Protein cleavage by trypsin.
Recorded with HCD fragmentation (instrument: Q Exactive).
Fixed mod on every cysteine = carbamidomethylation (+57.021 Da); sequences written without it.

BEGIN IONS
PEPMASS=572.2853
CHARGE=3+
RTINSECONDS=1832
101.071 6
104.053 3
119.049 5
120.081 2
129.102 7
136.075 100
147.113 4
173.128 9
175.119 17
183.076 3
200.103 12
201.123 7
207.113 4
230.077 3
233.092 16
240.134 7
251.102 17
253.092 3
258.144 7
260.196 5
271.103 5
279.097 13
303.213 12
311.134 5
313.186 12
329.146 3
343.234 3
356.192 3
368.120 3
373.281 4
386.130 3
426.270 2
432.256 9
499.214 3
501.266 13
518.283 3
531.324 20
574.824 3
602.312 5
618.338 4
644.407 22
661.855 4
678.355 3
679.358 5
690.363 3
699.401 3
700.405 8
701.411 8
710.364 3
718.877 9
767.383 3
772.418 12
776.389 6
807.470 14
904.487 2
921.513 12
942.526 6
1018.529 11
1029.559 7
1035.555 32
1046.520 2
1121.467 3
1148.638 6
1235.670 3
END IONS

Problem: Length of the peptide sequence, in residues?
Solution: Peptide length = 15 residues.

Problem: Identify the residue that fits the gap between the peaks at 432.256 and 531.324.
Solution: The interval measures 99.068 and matches valine (V), residue mass 99.068.

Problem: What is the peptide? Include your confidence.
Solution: YDGGSSINNYIVEKR - 0.99

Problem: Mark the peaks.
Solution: 136.075: immonium Y, 175.119: y1, 230.077: internal DGG, 251.102: a2, 279.097: b2, 303.213: y2, 432.256: y3, 518.283: y8²⁺, 531.324: y4, 574.824: y9²⁺, 618.338: y10²⁺, 644.407: y5, 661.855: y11²⁺, 690.363: y12²⁺, 710.364: y13-NH3²⁺, 718.877: y13²⁺, 767.383: y14-H2O²⁺, 776.389: y14²⁺, 807.470: y6, 904.487: y7-NH3, 921.513: y7, 1018.529: y8-NH3, 1035.555: y8, 1148.638: y9, 1235.670: y10
Further peaks fit a co-eluting peptide: ISGLGLTPEQK [z=2] - 147.113: y1, 201.123: b2, 258.144: b3, 501.266: y4, 602.312: y5, 772.418: y7, 942.526: y9, 1029.559: y10